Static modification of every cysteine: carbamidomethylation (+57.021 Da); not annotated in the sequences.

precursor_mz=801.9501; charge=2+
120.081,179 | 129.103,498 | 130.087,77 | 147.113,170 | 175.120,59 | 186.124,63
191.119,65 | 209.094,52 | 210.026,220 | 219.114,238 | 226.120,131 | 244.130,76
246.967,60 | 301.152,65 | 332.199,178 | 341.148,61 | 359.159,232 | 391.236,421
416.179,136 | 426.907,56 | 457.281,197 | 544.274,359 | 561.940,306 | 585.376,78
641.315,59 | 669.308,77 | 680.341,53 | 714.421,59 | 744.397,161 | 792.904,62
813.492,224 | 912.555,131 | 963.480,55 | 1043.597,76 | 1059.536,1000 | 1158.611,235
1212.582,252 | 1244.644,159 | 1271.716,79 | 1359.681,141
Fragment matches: 147.113 [y1]; 457.281 [y4]; 585.376 [y5]; 714.421 [y6]; 813.492 [y7]; 912.555 [y8]; 1043.597 [y9]; 1158.611 [y10]; 1271.716 [y11]; 219.114 [b2]; 332.199 [b3]; 129.103 [y1-H2O]; 130.087 [y1-NH3]; 191.119 [a2]; 120.081 [immonium F]
Possible peptides: {"FAIIDMVVEKPNVK": 0.99}
Formula: C74H123N17O20S
Calculated monoisotopic mass: 1601.8851 Da
Share of listed intensity explained: 37%
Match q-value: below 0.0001
Observed mass: 1601.886 Da
Stretches of unproven order: F1-A2, P11-V13
Probably mixed in: DKDGKPGFYGFPFK (2+), giving 244.130 [b2]; 359.159 [b3]; 391.236 [y3]; 416.179 [b4]; 544.274 [b5]; 1059.536 [y9]; 1212.582 [b11]; 1359.681 [y12]

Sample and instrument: The proteins had been digested by trypsin. Source instrument: Q Exactive.